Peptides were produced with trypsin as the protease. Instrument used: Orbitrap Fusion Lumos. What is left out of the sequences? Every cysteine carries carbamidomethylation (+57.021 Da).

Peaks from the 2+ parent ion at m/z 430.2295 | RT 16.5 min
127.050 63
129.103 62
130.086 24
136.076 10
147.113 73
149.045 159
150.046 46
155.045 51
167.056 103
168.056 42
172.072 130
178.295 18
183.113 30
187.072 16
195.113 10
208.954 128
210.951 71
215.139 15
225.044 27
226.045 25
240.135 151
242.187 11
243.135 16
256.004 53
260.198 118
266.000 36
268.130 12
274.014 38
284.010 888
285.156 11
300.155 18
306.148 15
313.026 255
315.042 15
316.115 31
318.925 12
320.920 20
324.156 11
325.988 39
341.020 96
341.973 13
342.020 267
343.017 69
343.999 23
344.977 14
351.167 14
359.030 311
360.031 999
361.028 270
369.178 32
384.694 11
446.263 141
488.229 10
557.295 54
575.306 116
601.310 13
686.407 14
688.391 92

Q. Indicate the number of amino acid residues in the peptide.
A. 8 residues in total.

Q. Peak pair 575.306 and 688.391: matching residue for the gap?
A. The two peaks differ by 113.085; this matches leucine or isoleucine (L/I), residue mass 113.084.

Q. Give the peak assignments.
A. 446.263 [y4] | 172.072 [b2] | 260.198 [y2] | 575.306 [y5] | 688.391 [y6] | 147.113 [y1] | 129.103 [y1-H2O] | 557.295 [y5-H2O] | 155.045 [b2-NH3] | 130.086 [y1-NH3] | 268.130 [b3-NH3] | 285.156 [b3] | 242.187 [y2-H2O]

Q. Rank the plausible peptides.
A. GNLEGELK (confidence 0.99)

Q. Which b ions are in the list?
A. b2 and b3.

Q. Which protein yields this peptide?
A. Keratin, type II cytoskeletal 2 oral (KRT76, Q01546), residues 253 to 260.